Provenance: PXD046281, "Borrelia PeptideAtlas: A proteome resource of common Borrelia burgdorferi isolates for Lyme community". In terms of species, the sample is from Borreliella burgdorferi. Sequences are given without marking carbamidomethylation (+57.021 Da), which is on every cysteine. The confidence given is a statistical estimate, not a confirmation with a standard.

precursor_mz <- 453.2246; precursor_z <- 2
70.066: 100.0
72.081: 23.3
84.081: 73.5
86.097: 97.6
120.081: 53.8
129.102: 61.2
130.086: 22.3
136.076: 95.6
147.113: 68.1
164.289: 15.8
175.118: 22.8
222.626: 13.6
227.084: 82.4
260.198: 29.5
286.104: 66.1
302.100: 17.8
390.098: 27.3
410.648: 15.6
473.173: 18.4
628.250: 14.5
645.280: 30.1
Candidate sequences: no reliable match
Observed mass: 904.435 Da